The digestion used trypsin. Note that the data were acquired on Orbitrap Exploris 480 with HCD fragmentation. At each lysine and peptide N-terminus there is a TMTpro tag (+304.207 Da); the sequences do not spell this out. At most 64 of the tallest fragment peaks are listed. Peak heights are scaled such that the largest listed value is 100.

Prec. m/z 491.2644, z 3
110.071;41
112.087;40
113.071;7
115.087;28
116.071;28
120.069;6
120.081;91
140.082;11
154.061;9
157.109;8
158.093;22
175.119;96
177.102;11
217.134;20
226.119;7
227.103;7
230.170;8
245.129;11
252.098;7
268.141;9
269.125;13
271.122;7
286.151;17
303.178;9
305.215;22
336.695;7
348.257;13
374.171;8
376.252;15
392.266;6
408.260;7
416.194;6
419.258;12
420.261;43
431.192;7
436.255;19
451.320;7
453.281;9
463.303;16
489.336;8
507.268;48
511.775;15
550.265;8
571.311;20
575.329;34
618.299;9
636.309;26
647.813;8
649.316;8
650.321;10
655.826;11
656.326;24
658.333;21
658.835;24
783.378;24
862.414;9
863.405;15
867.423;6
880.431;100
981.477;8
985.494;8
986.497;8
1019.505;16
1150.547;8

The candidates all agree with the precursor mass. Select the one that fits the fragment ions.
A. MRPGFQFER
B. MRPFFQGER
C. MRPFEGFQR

C = MRPFEGFQR. Tally of matched b and y ions: 5 for A, 6 for B and 8 for C.

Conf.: 0.99
Matched peaks: 112.09 imm R-NH3, 120.08 imm F, 157.11 y1-H2O, 158.09 y1-NH3, 175.12 y1, 217.13 int(PF-CO), 245.13 int(PF), 286.15 y2-NH3, 303.18 y2, 305.22 whole tag, 336.70 b3-NH3^2, 374.17 int(PFE), 408.26 a1, 431.19 int(PFEG), 436.26 b1, 507.27 y4, 511.78 b6^2, 575.33 b2-NH3, 618.30 y5-H2O, 636.31 y5, 783.38 y6, 862.41 y7-H2O, 863.41 y7-NH3, 880.43 y7, 1019.51 y8-NH3